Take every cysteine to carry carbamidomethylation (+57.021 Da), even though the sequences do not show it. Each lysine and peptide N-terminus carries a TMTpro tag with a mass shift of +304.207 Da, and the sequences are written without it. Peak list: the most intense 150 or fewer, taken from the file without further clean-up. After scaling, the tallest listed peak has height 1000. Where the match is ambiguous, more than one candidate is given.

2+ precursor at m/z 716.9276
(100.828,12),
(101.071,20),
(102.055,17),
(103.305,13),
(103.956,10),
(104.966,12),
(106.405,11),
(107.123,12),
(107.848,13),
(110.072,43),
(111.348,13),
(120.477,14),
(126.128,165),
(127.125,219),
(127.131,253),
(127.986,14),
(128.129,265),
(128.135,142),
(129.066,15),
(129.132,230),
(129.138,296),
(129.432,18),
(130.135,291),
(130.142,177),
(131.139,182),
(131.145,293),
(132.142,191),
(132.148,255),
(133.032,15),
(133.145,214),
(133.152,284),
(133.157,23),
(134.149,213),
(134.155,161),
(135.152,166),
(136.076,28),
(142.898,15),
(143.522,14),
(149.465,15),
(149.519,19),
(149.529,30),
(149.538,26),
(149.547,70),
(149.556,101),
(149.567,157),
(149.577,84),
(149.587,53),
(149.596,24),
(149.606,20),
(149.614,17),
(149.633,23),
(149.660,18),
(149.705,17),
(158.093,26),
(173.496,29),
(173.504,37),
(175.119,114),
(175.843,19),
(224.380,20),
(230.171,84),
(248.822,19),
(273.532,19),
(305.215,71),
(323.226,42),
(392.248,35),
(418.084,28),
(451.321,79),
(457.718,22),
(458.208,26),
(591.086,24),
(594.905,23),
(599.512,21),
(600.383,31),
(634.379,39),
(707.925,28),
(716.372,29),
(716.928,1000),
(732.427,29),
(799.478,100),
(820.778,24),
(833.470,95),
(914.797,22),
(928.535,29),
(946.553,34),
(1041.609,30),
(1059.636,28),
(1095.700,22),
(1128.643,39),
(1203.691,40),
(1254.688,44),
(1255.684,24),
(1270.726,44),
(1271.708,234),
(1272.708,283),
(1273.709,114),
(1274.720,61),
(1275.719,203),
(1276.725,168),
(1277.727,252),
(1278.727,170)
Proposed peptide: SLEAQIIQAR
Conf.: 99%
Chemical formula: C56[13C]7H110N16[15N]2O19 | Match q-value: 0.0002 | Protein: Coiled-coil and C2 domain-containing protein 1B (Cc2d1b, Q8BRN9) | Residues: 562-571 | Stretches of unproven order: A4-Q5, Q8-A9
Matched peaks:
101.071	Imm-Q
102.055	Imm-E
126.128	tag reporter
127.125	tag reporter
127.131	tag reporter
128.129	tag reporter
128.135	tag reporter
129.132	tag reporter
129.138	tag reporter
130.135	tag reporter
130.142	tag reporter
131.139	tag reporter
131.145	tag reporter
132.142	tag reporter
132.148	tag reporter
133.145	tag reporter
133.152	tag reporter
133.157	tag reporter
134.149	tag reporter
134.155	tag reporter
135.152	tag reporter
158.093	y1-NH3
175.119	y1
305.215	whole tag
392.248	b1
600.383	y5
634.379	b3
707.925	parent-H2O++
716.928	parent++
799.478	y7
833.470	b5
928.535	y8
946.553	b6
1041.609	y9
1059.636	b7

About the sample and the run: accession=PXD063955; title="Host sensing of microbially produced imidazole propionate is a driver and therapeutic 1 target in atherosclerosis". Derived from Mus musculus. Digestion protease: trypsin. MS/MS on Orbitrap Fusion, fragmentation by HCD.